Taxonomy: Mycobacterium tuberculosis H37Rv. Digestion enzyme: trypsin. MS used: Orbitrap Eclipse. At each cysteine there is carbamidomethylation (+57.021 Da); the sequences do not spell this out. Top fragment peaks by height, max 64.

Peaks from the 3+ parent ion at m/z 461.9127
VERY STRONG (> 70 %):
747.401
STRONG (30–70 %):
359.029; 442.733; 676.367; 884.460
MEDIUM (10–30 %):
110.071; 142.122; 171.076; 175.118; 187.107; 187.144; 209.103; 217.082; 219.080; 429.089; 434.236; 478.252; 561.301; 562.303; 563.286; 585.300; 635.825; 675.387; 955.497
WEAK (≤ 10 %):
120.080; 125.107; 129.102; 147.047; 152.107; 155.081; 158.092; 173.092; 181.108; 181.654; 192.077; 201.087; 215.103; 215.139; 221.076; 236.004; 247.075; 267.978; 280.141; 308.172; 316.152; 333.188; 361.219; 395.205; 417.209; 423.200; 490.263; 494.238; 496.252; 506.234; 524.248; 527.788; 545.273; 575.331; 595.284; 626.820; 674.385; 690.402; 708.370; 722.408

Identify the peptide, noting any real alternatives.
LTDVAHAIETGTR (prob. 99%)

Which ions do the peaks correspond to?
747.401: y7
676.367: y6
442.733: y8++
884.460: y8
563.286: y5
110.071: Imm-H
209.103: internal AH
955.497: y9
434.236: y4
187.144: a2
635.825: y12++
478.252: y9++
585.300: y11++
187.107: internal DV-CO
175.118: y1
217.082: internal TD
316.152: internal TDV
423.200: internal DVAH
527.788: y10++
181.108: internal AH-CO
280.141: internal AHA
215.139: b2
333.188: y3
308.172: internal VAH
215.103: internal DV
626.820: y12-H2O++
158.092: y1-NH3
417.209: y4-NH3
545.273: y5-H2O
708.370: b7
Probably mixed in: DMLAEVSR, 2+, precursor 460.73. Ions: b2 247.075, y3 361.219, y4 490.263, y5 561.301, y6 674.385